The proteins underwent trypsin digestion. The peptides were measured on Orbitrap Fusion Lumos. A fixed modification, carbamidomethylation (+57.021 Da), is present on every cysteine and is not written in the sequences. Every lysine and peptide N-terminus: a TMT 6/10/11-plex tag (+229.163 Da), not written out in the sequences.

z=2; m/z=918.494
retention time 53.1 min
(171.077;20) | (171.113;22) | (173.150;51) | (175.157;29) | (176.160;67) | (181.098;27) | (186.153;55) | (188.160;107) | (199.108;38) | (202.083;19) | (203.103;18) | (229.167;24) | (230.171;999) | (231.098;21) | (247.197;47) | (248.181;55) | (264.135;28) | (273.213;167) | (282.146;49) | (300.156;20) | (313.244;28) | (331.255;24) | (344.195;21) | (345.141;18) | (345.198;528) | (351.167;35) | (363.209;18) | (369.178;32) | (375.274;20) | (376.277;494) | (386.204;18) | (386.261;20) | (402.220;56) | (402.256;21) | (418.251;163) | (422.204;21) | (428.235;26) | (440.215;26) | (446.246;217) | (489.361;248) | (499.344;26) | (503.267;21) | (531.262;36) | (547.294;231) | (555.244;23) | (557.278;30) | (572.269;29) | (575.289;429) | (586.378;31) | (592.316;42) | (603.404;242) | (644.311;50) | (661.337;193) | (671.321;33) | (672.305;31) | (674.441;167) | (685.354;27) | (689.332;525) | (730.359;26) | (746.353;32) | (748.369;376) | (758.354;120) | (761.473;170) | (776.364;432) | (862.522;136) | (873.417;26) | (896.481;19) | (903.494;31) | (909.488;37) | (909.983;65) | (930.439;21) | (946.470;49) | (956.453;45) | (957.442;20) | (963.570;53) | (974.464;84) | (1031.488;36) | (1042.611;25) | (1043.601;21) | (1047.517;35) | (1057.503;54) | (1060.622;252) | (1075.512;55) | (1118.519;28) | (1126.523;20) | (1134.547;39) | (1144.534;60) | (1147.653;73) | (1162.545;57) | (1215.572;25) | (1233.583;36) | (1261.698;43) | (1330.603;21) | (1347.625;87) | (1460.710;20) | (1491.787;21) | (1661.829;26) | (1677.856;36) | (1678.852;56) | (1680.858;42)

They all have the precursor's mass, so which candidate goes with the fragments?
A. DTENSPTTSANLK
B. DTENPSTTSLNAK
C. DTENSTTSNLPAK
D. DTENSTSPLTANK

Answer: A, DTENSPTTSANLK. In terms of matched b and y ions, the counts are 23 for A, 17 for B, 11 for C and 11 for D.

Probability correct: 0.99
Peak identities:
171.11	int PT-CO
181.10	int PT-H2O
199.11	int PT
202.08	int NS
203.10	int TT
230.17	tag ion
231.10	int TE
282.15	int PTT-H2O
300.16	int PTT
345.14	int TEN
345.20	b1
376.28	y1
386.20	int SANL
418.25	a2
428.24	b2-H2O
446.25	b2
489.36	y2
547.29	a3
557.28	b3-H2O
572.27	int PTTSAN
575.29	b3
586.38	y3-NH3
603.40	y3
661.34	a4
671.32	b4-H2O
672.31	b4-NH3
674.44	y4
689.33	b4
748.37	a5
758.35	b5-H2O
761.47	y5
776.36	b5
862.52	y6
873.42	b6
909.49	precursor-H2O++
909.98	precursor-NH3++
946.47	a7
956.45	b7-H2O
957.44	b7-NH3
963.57	y7
974.46	b7
1042.61	y8-H2O
1043.60	y8-NH3
1047.52	a8
1057.50	b8-H2O
1060.62	y8
1075.51	b8
1134.55	a9
1144.53	b9-H2O
1147.65	y9
1162.55	b9
1215.57	b10-H2O
1233.58	b10
1261.70	y10
1330.60	b11-NH3
1347.63	b11
1460.71	b12
1491.79	y12